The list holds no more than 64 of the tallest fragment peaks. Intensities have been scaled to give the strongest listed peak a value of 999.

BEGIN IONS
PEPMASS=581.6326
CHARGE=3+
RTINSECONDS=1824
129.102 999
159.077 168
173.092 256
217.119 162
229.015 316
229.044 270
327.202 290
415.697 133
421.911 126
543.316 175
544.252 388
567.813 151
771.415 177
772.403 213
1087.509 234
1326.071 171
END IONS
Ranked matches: {"KRSAEEEAADLPTKPT": "probable"}
Modified residues: none
Formula: C73H123N21O28
Calculated mass: 1741.8846 Da
Precursor mass error: -5.0 ppm
Matched intensity: 37%
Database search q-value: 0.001
Protein: PEST proteolytic signal-containing nuclear protein (PCNP, Q8WW12)
Taxon: Homo sapiens
Measured neutral mass: 1741.876 Da
Interpreted peaks:
mz,ion
217.12,y2
327.20,y3-H2O
415.70,b7²⁺
543.32,y5
544.25,b10²⁺
771.42,y7
1087.51,b10

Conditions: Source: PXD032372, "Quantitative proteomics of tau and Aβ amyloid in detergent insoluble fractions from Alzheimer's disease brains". This sample is of Homo sapiens origin. The digesting enzyme was Lys-N. Setup: Orbitrap Eclipse, HCD.